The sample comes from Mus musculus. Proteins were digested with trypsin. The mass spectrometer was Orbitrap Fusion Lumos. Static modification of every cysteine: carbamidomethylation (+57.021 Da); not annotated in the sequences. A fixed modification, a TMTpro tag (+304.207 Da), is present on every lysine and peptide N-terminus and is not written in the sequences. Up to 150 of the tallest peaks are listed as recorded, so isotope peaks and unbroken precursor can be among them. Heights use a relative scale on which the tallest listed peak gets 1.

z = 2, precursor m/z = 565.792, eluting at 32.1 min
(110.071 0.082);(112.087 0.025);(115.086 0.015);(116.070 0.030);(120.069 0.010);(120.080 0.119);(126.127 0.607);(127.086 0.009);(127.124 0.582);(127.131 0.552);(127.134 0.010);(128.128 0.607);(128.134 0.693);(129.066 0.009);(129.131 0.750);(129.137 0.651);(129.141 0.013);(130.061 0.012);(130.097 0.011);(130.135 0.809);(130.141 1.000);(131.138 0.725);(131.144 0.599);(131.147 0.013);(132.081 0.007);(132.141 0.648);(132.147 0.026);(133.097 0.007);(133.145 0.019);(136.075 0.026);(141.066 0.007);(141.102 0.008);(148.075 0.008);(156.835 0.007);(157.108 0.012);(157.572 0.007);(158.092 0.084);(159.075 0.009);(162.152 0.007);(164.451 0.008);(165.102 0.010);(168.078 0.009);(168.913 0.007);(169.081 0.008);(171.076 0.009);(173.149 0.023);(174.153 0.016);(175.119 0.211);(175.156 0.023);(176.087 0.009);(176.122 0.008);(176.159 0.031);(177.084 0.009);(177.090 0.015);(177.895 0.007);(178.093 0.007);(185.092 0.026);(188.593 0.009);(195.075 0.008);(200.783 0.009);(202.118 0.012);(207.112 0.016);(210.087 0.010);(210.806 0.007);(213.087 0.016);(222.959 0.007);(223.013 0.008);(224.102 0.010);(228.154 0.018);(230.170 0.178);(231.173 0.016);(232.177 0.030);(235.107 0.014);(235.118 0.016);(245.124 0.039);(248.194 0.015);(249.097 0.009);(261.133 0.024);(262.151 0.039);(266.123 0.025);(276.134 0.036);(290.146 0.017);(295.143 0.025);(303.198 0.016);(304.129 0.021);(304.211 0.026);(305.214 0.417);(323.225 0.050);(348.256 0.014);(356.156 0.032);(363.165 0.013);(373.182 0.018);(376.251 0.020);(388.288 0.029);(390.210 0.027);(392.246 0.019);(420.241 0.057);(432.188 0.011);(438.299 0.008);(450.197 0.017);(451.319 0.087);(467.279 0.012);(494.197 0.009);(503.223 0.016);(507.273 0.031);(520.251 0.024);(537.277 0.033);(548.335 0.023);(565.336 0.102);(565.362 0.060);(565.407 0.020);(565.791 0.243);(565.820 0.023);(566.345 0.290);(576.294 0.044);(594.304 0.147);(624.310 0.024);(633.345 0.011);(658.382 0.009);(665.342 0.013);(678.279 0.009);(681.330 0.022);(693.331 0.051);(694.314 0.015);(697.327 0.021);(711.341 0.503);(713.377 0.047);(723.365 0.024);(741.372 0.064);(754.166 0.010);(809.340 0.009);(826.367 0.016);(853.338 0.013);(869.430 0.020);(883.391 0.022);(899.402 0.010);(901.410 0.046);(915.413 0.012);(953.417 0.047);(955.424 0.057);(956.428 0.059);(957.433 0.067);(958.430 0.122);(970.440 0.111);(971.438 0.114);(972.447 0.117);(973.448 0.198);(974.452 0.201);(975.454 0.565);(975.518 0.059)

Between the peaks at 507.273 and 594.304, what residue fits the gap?
Observed 87.031, residue mass 87.032, matched to serine (S).

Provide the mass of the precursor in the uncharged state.
First m/z − 1.00728, then × 2: 1129.569 Da.

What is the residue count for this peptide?
7 residues.

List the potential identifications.
DSSFQSR (confidence 99%)

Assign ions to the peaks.
112.087 imm(R-NH3); 120.080 imm(F); 126.127 tag reporter; 127.124 tag reporter; 127.131 tag reporter; 127.134 tag reporter; 128.128 tag reporter; 128.134 tag reporter; 129.131 tag reporter; 129.137 tag reporter; 129.141 tag reporter; 130.135 tag reporter; 130.141 tag reporter; 131.138 tag reporter; 131.144 tag reporter; 131.147 tag reporter; 132.141 tag reporter; 132.147 tag reporter; 133.145 tag reporter; 157.108 y1-H2O; 158.092 y1-NH3; 175.119 y1; 176.122 y1 M+1; 245.124 y2-NH3; 262.151 y2; 305.214 whole tag; 363.165 internal-SFQ; 373.182 y3-NH3; 390.210 y3; 392.246 a1; 420.241 b1; 450.197 internal-SSFQ; 507.273 b2; 520.251 y4-NH3; 537.277 y4; 565.791 precursor 2+; 576.294 b3-H2O; 594.304 b3; 624.310 y5; 693.331 y6-H2O; 694.314 y6-NH3; 711.341 y6; 713.377 a4; 723.365 b4-H2O; 741.372 b4; 869.430 b5

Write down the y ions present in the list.
y1, y2, y3, y4, y5 and y6.

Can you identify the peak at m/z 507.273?
Assignment for m/z 507.273: b2, i.e. the first 2 residues (DS), charge 1+.